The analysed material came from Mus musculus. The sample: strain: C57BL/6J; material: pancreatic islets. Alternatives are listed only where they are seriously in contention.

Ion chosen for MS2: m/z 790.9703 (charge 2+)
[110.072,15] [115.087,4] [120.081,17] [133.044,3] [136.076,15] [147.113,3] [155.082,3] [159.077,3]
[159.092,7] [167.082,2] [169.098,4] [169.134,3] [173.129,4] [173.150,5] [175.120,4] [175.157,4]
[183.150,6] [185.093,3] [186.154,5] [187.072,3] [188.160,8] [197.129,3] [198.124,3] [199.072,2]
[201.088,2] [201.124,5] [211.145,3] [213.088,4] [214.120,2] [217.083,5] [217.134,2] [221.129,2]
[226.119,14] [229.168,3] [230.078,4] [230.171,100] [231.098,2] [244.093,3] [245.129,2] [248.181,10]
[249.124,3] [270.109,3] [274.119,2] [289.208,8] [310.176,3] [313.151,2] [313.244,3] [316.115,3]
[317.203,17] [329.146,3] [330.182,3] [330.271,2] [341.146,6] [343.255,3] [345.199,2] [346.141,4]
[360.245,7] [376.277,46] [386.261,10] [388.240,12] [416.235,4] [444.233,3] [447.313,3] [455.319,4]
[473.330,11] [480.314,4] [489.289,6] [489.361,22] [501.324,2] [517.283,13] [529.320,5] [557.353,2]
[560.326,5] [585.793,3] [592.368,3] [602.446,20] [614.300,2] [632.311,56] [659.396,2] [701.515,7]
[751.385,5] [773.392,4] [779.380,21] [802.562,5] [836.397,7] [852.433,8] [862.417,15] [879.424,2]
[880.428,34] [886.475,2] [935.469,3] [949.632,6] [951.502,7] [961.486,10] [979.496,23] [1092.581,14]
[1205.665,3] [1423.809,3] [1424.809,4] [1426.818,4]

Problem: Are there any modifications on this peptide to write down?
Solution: Yes. To be listed: a TMT 6/10/11-plex tag on the N-terminus, deamidation on N4 and a TMT 6/10/11-plex tag on K10.

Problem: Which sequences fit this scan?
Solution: (tmt)-SAEN(deam)FTVLIK(tmt)
Confidence: 0.99

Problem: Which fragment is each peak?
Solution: y1 at 376.277, y2 at 489.361, y3 at 602.446, y4 at 701.515, y5 at 802.562, y6 at 949.632, b1 at 317.203, b2 at 388.240, b3 at 517.283, b4 at 632.311, b5 at 779.380, b6 at 880.428, b7 at 979.496, b8 at 1092.581, b9 at 1205.665, b4-H2O at 614.300, b6-H2O at 862.417, b7-H2O at 961.486, a1 at 289.208, a2 at 360.245, a3 at 489.289, a5 at 751.385, a6 at 852.433, a7 at 951.502, internal-TV-CO at 173.129, internal-AE at 201.088, internal-TV at 201.124, internal-FT-CO at 221.129, internal-FT at 249.124, internal-AEN(deam) at 316.115, imm. F at 120.081, whole tag at 230.171

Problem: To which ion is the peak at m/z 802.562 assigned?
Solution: The ion observed at m/z 802.562 is y5. It represents the last 5 residues (TVLIK), charge 1+.